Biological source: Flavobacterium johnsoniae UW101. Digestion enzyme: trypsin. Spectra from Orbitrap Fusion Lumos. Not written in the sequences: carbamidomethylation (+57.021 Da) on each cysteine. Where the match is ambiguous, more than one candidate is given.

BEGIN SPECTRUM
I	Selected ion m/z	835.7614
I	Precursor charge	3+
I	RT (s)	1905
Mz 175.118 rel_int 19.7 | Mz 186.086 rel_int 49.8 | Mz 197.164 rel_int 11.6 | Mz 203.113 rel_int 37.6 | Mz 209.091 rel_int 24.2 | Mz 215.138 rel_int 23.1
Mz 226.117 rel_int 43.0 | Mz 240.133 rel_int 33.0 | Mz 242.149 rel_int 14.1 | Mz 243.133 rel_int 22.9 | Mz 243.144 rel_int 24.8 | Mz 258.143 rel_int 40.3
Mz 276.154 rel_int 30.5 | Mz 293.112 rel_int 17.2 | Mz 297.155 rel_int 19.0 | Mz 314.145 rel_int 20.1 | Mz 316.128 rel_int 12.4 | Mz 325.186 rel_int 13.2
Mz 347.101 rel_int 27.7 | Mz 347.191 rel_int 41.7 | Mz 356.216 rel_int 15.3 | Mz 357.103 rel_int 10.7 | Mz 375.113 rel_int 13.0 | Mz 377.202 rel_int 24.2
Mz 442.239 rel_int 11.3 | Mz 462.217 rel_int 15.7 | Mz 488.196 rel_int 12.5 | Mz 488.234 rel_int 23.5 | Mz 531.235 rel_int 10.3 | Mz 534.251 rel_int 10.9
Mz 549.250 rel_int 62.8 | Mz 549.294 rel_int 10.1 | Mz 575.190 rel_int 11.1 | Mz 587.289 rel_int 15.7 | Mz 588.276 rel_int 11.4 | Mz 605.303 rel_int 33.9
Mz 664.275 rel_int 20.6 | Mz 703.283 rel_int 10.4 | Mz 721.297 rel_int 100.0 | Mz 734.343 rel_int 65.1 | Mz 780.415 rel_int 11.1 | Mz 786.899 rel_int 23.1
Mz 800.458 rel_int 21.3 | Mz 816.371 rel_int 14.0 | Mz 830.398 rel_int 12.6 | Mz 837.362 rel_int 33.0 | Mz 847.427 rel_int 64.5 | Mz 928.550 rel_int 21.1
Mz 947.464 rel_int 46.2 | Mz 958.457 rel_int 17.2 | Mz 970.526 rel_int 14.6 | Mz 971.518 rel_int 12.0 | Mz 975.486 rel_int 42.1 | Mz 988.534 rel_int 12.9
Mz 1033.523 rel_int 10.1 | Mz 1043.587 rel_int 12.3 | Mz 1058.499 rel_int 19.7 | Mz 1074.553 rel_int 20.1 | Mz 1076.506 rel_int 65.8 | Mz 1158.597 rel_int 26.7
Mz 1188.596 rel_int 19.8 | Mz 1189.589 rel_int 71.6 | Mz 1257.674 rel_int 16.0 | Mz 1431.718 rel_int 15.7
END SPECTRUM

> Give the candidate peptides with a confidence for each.
GAGQKYEIQVNKLEILGDSDAEK (almost certain, 99%)

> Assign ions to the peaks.
721.297 [y7]; 1189.589 [y11]; 1076.506 [y10]; 734.343 [b7]; 847.427 [b8]; 549.250 [y5]; 186.086 [b3]; 947.464 [y9]; 975.486 [b9]; 347.191 [y3]; 258.143 [y2-H2O]; 605.303 [b6]; 276.154 [y2]; 243.144 [int(NK)]; 215.138 [int(EI-CO)]; 243.133 [int(EI)]; 664.275 [y6]; 1074.553 [b10]; 314.145 [b4]; 1188.596 [b11]; 1058.499 [y10-H2O]; 958.457 [b9-NH3]; 293.112 [int(YE)]; 462.217 [y4]; 1431.718 [y13]; 587.289 [b6-H2O]; 356.216 [int(LEI)]; 242.149 [int(IQ)]; 816.371 [y8-H2O]; 375.113 [int(GDSD)]; 830.398 [b8-NH3]; 588.276 [b6-NH3]; 442.239 [b5]; 534.251 [int(YEIQ)]; 703.283 [y7-H2O]; 531.235 [y5-H2O]

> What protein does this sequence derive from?
Asparagine--tRNA ligase (asnC, A5FME6), residues 79 to 101.

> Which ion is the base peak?
m/z 721.297 = y7; the last 7 residues (GDSDAEK), charge 1+.

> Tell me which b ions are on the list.
b3, b4, b5, b6, b7, b8, b9, b10 and b11.

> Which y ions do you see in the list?
y2, y3, y4, y5, y6, y7, y9, y10, y11 and y13.